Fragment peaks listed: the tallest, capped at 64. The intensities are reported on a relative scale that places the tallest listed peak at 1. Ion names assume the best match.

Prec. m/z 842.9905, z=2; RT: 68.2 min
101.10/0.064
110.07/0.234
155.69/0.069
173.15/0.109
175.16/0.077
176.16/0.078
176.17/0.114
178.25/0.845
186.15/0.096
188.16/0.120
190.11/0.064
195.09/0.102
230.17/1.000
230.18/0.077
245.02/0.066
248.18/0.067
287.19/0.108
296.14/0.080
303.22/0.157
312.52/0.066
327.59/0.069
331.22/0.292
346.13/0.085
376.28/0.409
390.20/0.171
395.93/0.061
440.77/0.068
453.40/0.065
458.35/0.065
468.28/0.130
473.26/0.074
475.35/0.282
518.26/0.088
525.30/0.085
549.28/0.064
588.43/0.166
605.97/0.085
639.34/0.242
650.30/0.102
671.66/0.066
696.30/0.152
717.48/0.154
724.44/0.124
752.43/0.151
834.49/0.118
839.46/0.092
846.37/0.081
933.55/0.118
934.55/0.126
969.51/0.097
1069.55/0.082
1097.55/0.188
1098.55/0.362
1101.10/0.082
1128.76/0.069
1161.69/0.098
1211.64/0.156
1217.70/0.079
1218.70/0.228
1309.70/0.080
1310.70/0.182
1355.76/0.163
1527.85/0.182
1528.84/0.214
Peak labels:
| m/z | ion |
|---|---|
| 376.28 | y1 |
| 475.35 | y2 |
| 588.43 | y3 |
| 717.48 | y4 |
| 933.55 | y6 |
| 1217.70 | y9 |
| 331.22 | b1 |
| 468.28 | b2 |
| 525.30 | b3 |
| 639.34 | b4 |
| 752.43 | b5 |
| 839.46 | b6 |
| 1097.55 | b8 |
| 549.28 | b8++ |
| 1309.70 | b10 |
| 303.22 | a1 |
| 724.44 | a5 |
| 1069.55 | a8 |
| 346.13 | int. SEE |
| 110.07 | Imm-H |
| 230.17 | intact tag |
| 934.55 | y6 13C |
Candidates:
1) (+229.16)-THGNLSEEIVK(+229.16): 99%
Modified residues: a TMT 6/10/11-plex tag on the N-terminus and a TMT 6/10/11-plex tag on K11
Chemical formula: C68[13C]8H127N17[15N]2O23
Calculated mass: 1683.9561 Da
Precursor mass error: +6.1 ppm
Intensity explained: 45%
Bond coverage: 10 of 10
Residues whose order the peaks leave open: none

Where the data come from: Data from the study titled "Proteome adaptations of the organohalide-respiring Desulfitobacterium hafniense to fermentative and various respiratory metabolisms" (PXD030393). Derived from Desulfitobacterium hafniense DCB-2. Conditions of this sample: strain: DCB-2; material: cells; extract: OFF-Gel peptide fraction; fraction: 05. Digestion of the proteins employed trypsin. Instrument used: Orbitrap Fusion Lumos. Fragmentation used: HCD.